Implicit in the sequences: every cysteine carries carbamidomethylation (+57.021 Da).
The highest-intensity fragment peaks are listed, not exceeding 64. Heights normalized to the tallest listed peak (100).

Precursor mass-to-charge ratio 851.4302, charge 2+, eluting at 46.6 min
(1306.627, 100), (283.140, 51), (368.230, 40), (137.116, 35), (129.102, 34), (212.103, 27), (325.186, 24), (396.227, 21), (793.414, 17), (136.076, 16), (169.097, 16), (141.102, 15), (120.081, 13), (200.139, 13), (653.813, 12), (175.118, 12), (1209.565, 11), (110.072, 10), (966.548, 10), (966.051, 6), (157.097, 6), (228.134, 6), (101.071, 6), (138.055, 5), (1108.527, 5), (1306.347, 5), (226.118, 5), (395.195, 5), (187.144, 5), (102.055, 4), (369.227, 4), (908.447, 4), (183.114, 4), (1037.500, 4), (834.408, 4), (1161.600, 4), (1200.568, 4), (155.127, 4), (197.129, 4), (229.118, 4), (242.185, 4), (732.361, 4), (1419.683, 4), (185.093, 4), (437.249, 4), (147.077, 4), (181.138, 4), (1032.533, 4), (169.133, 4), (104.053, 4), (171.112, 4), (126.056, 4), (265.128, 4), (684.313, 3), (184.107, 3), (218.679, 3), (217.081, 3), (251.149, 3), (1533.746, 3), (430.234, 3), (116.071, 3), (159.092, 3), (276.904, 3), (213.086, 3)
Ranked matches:
1. APNLPTAEDNLEYVR: 99%
Modified residues: none
Calculated monoisotopic mass: 1700.8370 Da
Error: +5.2 ppm
Cleavages seen: 10 of 14
Source protein: Crk-like protein (CRKL, P46109)
Location: 115-129
Neutral mass: 1700.846 Da
Residues whose order the peaks leave open: A1-P2, N10-E12, Y13-V14
Peak annotations:
175.118  y1
437.249  y3
793.414  y6
908.447  y7
1037.500  y8
1108.527  y9
1209.565  y10
1306.627  y11
653.813  y11²⁺
1533.746  y13
169.097  b2
283.140  b3
396.227  b4
265.128  b3-H2O
141.102  a2
368.230  a4
184.107  internal PN-CO
200.139  internal NL-CO
212.103  internal PN
228.134  internal NL
325.186  internal PNL
102.055  imm(E)
136.076  imm(Y)

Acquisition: This sample is of Homo sapiens origin. Experimental condition: strain: MCF-7; material: cell lysate; method: SILAC, Q Exactive; silac pair: MCF-7 vs MCF-7 control. For these spectra the fragmentation method was HCD.